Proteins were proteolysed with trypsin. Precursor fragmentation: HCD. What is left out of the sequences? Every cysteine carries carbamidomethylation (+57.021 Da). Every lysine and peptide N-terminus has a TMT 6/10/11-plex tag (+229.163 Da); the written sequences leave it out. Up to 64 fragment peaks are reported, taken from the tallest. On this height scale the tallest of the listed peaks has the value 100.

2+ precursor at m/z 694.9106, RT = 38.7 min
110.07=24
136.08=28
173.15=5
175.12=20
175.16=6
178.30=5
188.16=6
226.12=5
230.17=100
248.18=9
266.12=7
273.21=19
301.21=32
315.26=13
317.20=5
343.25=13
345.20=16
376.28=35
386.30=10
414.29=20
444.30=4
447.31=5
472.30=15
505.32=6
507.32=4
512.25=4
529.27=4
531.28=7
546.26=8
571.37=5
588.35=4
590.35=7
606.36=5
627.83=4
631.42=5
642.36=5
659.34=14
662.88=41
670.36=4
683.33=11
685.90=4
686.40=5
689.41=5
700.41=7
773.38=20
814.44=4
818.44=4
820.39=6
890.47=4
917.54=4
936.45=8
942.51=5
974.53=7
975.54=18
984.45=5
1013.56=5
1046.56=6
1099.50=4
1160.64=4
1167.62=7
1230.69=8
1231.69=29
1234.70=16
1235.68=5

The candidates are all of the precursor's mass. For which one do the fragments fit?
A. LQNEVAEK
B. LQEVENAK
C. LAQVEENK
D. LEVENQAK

D = LEVENQAK.

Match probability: 99%
Ions assigned: {"230.17": "cleaved tag", "315.26": "a_1", "343.25": "b_1", "376.28": "y_1", "444.30": "a_2", "447.31": "y_2", "472.30": "b_2", "571.37": "b_3", "685.90": "precursor-H2O++", "686.40": "precursor-NH3++", "689.41": "y_4", "700.41": "b_4", "814.44": "b_5", "942.51": "b_6", "1013.56": "b_7", "1046.56": "y_7"}